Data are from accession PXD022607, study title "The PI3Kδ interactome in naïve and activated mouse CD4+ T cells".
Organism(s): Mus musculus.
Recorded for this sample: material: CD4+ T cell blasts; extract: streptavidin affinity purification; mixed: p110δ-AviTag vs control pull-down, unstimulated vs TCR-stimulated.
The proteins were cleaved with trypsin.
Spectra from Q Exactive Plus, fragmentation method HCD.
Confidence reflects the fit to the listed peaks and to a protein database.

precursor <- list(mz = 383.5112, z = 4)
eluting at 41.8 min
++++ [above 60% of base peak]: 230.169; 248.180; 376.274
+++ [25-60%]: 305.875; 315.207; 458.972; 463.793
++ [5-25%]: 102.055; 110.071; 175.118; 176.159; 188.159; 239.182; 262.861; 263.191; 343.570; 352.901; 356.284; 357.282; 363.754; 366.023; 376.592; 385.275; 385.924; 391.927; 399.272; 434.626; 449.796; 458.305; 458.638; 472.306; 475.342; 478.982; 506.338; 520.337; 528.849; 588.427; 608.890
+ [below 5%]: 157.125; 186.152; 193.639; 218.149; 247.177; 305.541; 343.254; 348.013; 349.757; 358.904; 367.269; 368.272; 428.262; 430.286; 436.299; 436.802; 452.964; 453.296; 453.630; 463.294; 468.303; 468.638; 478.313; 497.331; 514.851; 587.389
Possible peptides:
  (tmt)-RK(tmt)AELVK(tmt), 0.85
Modifications: a TMT 6/10/11-plex tag on the N-terminus, a TMT 6/10/11-plex tag on K2 and a TMT 6/10/11-plex tag on K7
Molecular formula: C61[13C]12H130N15[15N]3O16
Calculated mass: 1530.0226 Da
Mass error: -4.5 ppm
Bond coverage: 4 of 6
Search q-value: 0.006
From protein: Ras GTPase-activating-like protein IQGAP1 (Iqgap1, Q9JKF1)
Residues: 1499-1505
Precursor neutral mass: 1530.016 Da
Interpreted peaks:
102.055	Imm-E
193.639	b_1^2+
230.169	cleaved tag
315.207	b_4^3+
352.901	b_5^3+
363.754	b_2-17^2+
376.274	y_1
385.924	b_6^3+
399.272	b_3-17^2+
463.793	b_4-17^2+
472.306	b_4^2+
475.342	y_2
520.337	b_5-17^2+
528.849	b_5^2+
588.427	y_3